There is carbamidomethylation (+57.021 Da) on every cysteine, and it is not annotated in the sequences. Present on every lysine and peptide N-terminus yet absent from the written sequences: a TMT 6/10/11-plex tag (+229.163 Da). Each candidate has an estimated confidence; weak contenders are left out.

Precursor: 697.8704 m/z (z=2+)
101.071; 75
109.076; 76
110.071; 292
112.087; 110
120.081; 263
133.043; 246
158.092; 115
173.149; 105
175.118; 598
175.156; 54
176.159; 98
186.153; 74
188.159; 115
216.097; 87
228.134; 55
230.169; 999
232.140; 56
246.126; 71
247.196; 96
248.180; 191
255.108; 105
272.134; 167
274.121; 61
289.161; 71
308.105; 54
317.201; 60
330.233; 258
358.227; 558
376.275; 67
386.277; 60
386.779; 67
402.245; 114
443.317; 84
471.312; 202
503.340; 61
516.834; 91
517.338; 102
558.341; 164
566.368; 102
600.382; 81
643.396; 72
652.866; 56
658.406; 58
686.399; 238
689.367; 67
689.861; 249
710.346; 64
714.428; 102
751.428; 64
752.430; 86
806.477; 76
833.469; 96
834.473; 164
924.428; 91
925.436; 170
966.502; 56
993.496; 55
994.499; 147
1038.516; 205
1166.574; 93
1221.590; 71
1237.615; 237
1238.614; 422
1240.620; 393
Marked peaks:
- 175.12: y1
- 289.16: y2
- 402.25: y3
- 924.43: y7
- 358.23: b1
- 471.31: b2
- 558.34: b3
- 686.40: b4
- 833.47: b5
- 993.50: b6
- 158.09: y1-17
- 272.13: y2-17
- 330.23: a1
- 443.32: a2
- 658.41: a4
- 101.07: Imm-Q
- 112.09: Imm-R-17
- 120.08: Imm-F
- 133.04: Imm-C(cam)
- 230.17: tag ion
Sequence: QLSQFCLNR [very strong, 99%]
Mods: only the fixed ones; Molecular formula: C57[13C]4H100N17[15N]O17S; Calculated monoisotopic mass: 1393.7339 Da; Precursor error: -5.5 ppm; Order not fixed by the main ion series: none

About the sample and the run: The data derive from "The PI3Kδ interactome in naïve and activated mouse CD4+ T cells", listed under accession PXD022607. This sample is of Mus musculus origin. Conditions of this sample: material: CD4+ T cell blasts; extract: streptavidin affinity purification; mixed: p110δ-AviTag vs control pull-down, unstimulated vs TCR-stimulated. Digested with trypsin. For these measurements the instrument was Q Exactive Plus and fragmentation was done by HCD.